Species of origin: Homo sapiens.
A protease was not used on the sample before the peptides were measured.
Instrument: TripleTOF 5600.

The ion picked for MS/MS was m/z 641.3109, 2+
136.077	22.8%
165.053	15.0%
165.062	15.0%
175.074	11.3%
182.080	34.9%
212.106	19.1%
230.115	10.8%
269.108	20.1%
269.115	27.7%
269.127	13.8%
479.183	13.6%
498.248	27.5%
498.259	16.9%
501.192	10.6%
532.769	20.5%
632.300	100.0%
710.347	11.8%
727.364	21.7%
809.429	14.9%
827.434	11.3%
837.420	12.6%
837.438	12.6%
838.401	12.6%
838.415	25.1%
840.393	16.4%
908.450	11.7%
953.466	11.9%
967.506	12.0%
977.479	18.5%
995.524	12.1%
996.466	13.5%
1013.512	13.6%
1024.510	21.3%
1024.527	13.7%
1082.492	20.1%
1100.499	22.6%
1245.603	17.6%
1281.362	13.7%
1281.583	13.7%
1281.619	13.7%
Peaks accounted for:
632.300,parent-H2O++
182.080,y(1)
269.115,y(2)
498.248,b(9)-H2O++
136.077,imm(Y)
727.364,b(6)
1024.510,y(9)
840.393,y(7)
1281.619,parent
1013.512,b(9)
996.466,b(9)-NH3
837.420,b(7)-H2O
838.401,b(7)-NH3
953.466,y(8)
710.347,b(6)-NH3
908.450,b(8)-H2O
175.074,internal-SS
230.115,a(2)
Putative peptide: QEAIREQASSY
Match probability: 99%
Calculated monoisotopic mass: 1280.5997 Da | Precursor mass error: +5.9 ppm | Explained intensity: 53% | Bonds covered: 6 of 10 | Protein: Mitochondrial potassium channel (CCDC51, Q96ER9) | Measured neutral mass: 1280.607 Da | Order taken from the database: Q1-E2, R5-E6, Q7-S9